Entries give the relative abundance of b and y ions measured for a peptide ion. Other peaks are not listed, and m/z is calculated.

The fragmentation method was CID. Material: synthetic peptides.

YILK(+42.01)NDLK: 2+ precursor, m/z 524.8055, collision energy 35
- 260.197 (12) [y2]
- 277.155 (35) [b2]
- 375.224 (2) [y3]
- 386.732 (22) [y6^2]
- 390.239 (6) [b3]
- 443.274 (3) [y7^2]
- 489.267 (15) [y4]
- 560.344 (7) [b4]
- 659.372 (27) [y5]
- 674.387 (1) [b5]
- 772.456 (100) [y6]
- 789.414 (16) [b6]
- 885.540 (6) [y7]
- 902.498 (5) [b7]

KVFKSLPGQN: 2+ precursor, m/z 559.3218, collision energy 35
- 228.171 (5) [b2]
- 261.119 (3) [y2]
- 318.141 (3) [y3]
- 375.239 (7) [b3]
- 415.194 (100) [y4]
- 429.266 (4) [b8^2]
- 445.740 (3) [y8^2]
- 493.295 (57) [b9^2]
- 495.274 (3) [y9^2]
- 503.334 (21) [b4]
- 528.278 (27) [y5]
- 590.366 (5) [b5]
- 615.310 (6) [y6]
- 703.450 (74) [b6]
- 743.405 (11) [y7]
- 800.503 (6) [b7]
- 857.524 (6) [b8]
- 890.473 (36) [y8]
- 985.583 (8) [b9]
- 989.541 (30) [y9]

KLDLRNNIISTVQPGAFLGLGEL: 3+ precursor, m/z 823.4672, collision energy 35
- 261.145 (3) [y2]
- 318.166 (1) [y3]
- 357.213 (3) [b3]
- 431.250 (1) [y4]
- 470.297 (5) [b4]
- 484.288 (3) [b8^2]
- 488.271 (7) [y5]
- 540.830 (11) [b9^2]
- 584.346 (3) [b10^2]
- 601.356 (10) [y6]
- 634.870 (2) [b11^2]
- 684.404 (30) [b12^2]
- 740.441 (4) [b6]
- 748.424 (100) [y7]
- 796.960 (2) [b14^2]
- 860.989 (15) [b16^2]
- 934.523 (18) [b17^2]
- 973.535 (30) [y10]
- 991.065 (37) [b18^2]
- 1000.052 (3) [y19^2]
- 1019.576 (22) [b19^2]
- 1076.118 (47) [b20^2]
- 1101.594 (7) [y11]
- 1104.629 (18) [b21^2]
- 1114.108 (2) [y21^2]
- 1169.150 (23) [b22^2]
- 1170.650 (12) [y22^2]
- 1367.801 (2) [b12]
- 1388.742 (3) [y14]

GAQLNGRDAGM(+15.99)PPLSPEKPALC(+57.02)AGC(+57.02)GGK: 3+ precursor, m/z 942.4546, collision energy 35
- 355.141 (4) [y7^2]
- 421.186 (2) [y4]
- 442.223 (2) [b9^2]
- 478.208 (4) [y5]
- 544.251 (4) [b11^2]
- 549.245 (7) [y6]
- 559.776 (15) [y11^2]
- 592.777 (2) [b12^2]
- 641.304 (4) [b13^2]
- 672.824 (24) [y13^2]
- 697.374 (9) [b7]
- 709.276 (15) [y7]
- 716.340 (13) [y14^2]
- 741.362 (13) [b15^2]
- 812.401 (15) [b8]
- 821.408 (7) [y16^2]
- 822.360 (9) [y8]
- 854.410 (2) [b17^2]
- 869.934 (100) [y17^2]
- 883.438 (9) [b9]
- 893.397 (7) [y9]
- 918.457 (2) [b18^2]
- 971.963 (4) [y19^2]
- 990.450 (70) [y10]
- 1007.481 (13) [y20^2]
- 1064.995 (4) [y21^2]
- 1087.495 (80) [b11]
- 1118.545 (7) [y11]
- 1143.045 (4) [y22^2]
- 1171.556 (4) [y23^2]
- 1174.578 (4) [b23^2]
- 1228.578 (4) [y24^2]
- 1247.587 (4) [y12]
- 1311.615 (4) [b26^2]
- 1340.125 (4) [b27^2]
- 1344.640 (39) [y13]
- 1349.149 (2) [y26^2]
- 1394.685 (9) [b14]
- 1431.672 (13) [y14]
- 1481.717 (17) [b15]
- 1641.809 (2) [y16]
- 1707.812 (2) [b17]

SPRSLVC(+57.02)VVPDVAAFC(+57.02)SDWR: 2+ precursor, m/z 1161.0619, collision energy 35
- 361.198 (42) [y2]
- 476.225 (1) [y3]
- 541.309 (2) [b5]
- 563.257 (1) [y4]
- 605.816 (2) [b11^2]
- 613.767 (2) [y10^2]
- 640.378 (4) [b6]
- 723.288 (2) [y5]
- 761.361 (1) [y13^2]
- 799.922 (3) [b15^2]
- 800.408 (3) [b7]
- 841.377 (1) [y14^2]
- 870.356 (4) [y6]
- 899.477 (9) [b8]
- 941.393 (6) [y7]
- 947.453 (3) [y16^2]
- 980.966 (2) [b18^2]
- 998.545 (20) [b9]
- 1012.431 (7) [y8]
- 1069.020 (53) [y18^2]
- 1074.006 (2) [b19^2]
- 1095.598 (5) [b10]
- 1111.499 (99) [y9]
- 1117.546 (10) [y19^2]
- 1210.625 (100) [b11]
- 1226.526 (2) [y10]
- 1309.693 (5) [b12]
- 1323.579 (31) [y11]
- 1380.730 (6) [b13]
- 1422.647 (9) [y12]
- 1451.767 (5) [b14]
- 1521.715 (4) [y13]
- 1598.836 (4) [b15]
- 1681.746 (5) [y14]
- 1780.815 (3) [y15]
- 1893.899 (3) [y16]
- 1960.926 (60) [b18]
- 1980.931 (3) [y17]

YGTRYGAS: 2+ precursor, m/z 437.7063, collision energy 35
- 177.087 (9) [y2]
- 221.092 (35) [b2]
- 234.108 (3) [y3]
- 277.140 (2) [y5^2]
- 322.140 (9) [b3]
- 327.664 (2) [y6^2]
- 349.666 (1) [b6^2]
- 356.175 (4) [y7^2]
- 385.185 (100) [b7^2]
- 397.172 (27) [y4]
- 478.241 (41) [b4]
- 553.273 (15) [y5]
- 641.304 (16) [b5]
- 654.321 (59) [y6]
- 698.326 (18) [b6]
- 711.342 (47) [y7]
- 769.363 (94) [b7]

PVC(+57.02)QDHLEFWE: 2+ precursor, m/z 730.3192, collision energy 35
- 334.140 (44) [y2]
- 357.159 (7) [b3]
- 369.155 (2) [b6^2]
- 425.697 (6) [b7^2]
- 481.208 (12) [y3]
- 485.218 (3) [b4]
- 490.219 (14) [b8^2]
- 563.753 (63) [b9^2]
- 600.245 (10) [b5]
- 610.251 (4) [y4]
- 656.793 (100) [b10^2]
- 681.793 (1) [y10^2]
- 737.304 (4) [b6]
- 850.388 (19) [b7]
- 860.394 (7) [y6]
- 975.421 (4) [y7]
- 979.430 (50) [b8]
- 1103.479 (3) [y8]
- 1126.499 (82) [b9]
- 1263.510 (13) [y9]
- 1312.578 (6) [b10]

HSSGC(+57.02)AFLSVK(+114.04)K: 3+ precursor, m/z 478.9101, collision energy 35
- 147.113 (4) [y1]
- 185.079 (2) [b4^2]
- 195.129 (1) [y2^2]
- 225.098 (2) [b2]
- 265.095 (2) [b5^2]
- 288.179 (8) [y4^2]
- 300.613 (10) [b6^2]
- 344.721 (19) [y5^2]
- 369.152 (2) [b4]
- 374.148 (53) [b7^2]
- 389.251 (18) [y2]
- 418.255 (16) [y6^2]
- 430.690 (49) [b8^2]
- 453.774 (69) [y7^2]
- 474.206 (5) [b9^2]
- 488.319 (21) [y3]
- 523.740 (4) [b10^2]
- 529.182 (7) [b5]
- 575.351 (100) [y4]
- 600.219 (66) [b6]
- 605.816 (2) [y10^2]
- 644.809 (24) [b11^2]
- 649.332 (1) [y11^2]
- 688.435 (40) [y5]
- 747.288 (45) [b7]
- 835.504 (5) [y6]
- 860.372 (7) [b8]
- 947.404 (1) [b9]
- 1046.472 (2) [b10]

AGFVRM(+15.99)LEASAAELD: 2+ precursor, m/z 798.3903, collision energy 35
- 247.129 (2) [y2]
- 376.171 (2) [y3]
- 447.209 (3) [y4]
- 518.246 (4) [y5]
- 531.304 (3) [b5]
- 539.771 (2) [b10^2]
- 575.290 (5) [b11^2]
- 605.278 (5) [y6]
- 610.808 (15) [b12^2]
- 611.293 (11) [y11^2]
- 675.330 (100) [b13^2]
- 678.339 (2) [b6]
- 731.872 (49) [b14^2]
- 734.361 (3) [y13^2]
- 762.872 (3) [y14^2]
- 791.423 (2) [b7]
- 920.466 (11) [b8]
- 991.503 (16) [b9]
- 1065.477 (2) [y10]
- 1078.535 (13) [b10]
- 1149.572 (13) [b11]
- 1220.609 (14) [b12]
- 1221.578 (9) [y11]
- 1349.652 (6) [b13]

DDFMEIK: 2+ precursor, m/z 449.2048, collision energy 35
- 147.113 (9) [y1]
- 231.061 (36) [b2]
- 260.197 (14) [y2]
- 334.178 (6) [y5^2]
- 378.130 (16) [b3]
- 389.239 (18) [y3]
- 391.691 (4) [y6^2]
- 509.170 (5) [b4]
- 520.280 (45) [y4]
- 638.213 (12) [b5]
- 667.348 (100) [y5]
- 751.297 (11) [b6]
- 782.375 (1) [y6]